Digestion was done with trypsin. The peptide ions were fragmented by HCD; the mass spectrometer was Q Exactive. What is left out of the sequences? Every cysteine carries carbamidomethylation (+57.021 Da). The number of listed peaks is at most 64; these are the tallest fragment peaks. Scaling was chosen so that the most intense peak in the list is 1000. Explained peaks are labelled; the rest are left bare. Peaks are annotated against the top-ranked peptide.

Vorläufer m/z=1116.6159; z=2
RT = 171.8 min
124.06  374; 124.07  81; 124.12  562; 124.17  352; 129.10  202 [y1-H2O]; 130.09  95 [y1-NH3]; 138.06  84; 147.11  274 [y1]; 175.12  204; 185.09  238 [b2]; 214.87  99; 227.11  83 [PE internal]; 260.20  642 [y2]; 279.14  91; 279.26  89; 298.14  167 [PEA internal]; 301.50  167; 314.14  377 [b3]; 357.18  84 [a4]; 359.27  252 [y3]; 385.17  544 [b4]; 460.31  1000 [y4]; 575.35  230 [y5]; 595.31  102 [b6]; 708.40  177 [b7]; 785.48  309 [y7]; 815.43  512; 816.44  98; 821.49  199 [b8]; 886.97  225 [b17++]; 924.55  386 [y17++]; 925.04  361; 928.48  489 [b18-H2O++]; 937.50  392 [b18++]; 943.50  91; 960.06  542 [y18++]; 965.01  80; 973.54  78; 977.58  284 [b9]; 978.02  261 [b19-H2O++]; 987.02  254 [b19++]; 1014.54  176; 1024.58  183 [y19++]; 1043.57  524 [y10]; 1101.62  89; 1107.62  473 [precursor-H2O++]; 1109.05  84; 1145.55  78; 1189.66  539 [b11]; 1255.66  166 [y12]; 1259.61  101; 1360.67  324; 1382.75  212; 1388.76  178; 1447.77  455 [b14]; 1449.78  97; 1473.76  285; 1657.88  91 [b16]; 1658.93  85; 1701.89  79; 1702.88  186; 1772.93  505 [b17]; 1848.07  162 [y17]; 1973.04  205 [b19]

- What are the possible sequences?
  SPEAPLIIRPDSGNPLDTVLK
Posterior probability: 99%

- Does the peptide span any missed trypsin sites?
  Count: 0.

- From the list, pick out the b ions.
  b2, b3, b4, b6, b7, b8, b9, b11, b14, b16, b17, b18 and b19.

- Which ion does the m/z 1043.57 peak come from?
  That's y10 at m/z 1043.57, in other words the last 10 residues (SGNPLDTVLK), charge 1+.

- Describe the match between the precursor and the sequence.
  Since the calculated m/z is 1116.6154, the error works out to +0.5 ppm.